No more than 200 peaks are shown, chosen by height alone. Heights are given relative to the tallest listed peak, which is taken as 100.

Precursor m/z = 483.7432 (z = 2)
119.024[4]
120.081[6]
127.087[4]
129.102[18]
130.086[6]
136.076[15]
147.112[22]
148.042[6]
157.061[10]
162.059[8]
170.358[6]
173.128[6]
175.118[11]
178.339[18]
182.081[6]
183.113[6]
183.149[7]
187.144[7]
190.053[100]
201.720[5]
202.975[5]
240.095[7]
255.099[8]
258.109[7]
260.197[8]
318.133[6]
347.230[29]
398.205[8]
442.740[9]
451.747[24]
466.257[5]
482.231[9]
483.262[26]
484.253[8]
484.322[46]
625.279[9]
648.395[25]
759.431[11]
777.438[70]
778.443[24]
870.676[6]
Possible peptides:
1. (ac)-M(ox)ESTISLK - 99%
PTMs: acetylation on the N-terminus and oxidation on M1
Molecular formula: C40H71N9O16S
Calculated monoisotopic mass: 965.4739 Da
Error: -2.2 ppm
Explained intensity: 57%
Backbone bonds with an ion: 5 of 7
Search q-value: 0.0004
Source protein: Mitochondrial import receptor subunit TOM7-1 (TOM7-1, Q9ASY8)
Location: 1-8
Taxon: Arabidopsis thaliana
Peak annotations: 190.053 is b1; 777.438 is y7; 347.230 is y3; 648.395 is y6; 778.443 is y7 M+1; 451.747 is precursor-CH4SO²⁺; 147.112 is y1; 129.102 is y1-H2O; 759.431 is y7-H2O; 162.059 is a1; 255.099 is b2-CH4SO; 260.197 is y2; 130.086 is y1-NH3

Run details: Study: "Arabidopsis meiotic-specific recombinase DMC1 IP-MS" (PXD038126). Organism(s): Arabidopsis thaliana. Conditions of this sample: treatment: anti-FLAG immunoprecipitation. The proteins were cleaved with trypsin. Fragmentation was carried out by HCD, with Orbitrap Fusion Lumos as the instrument.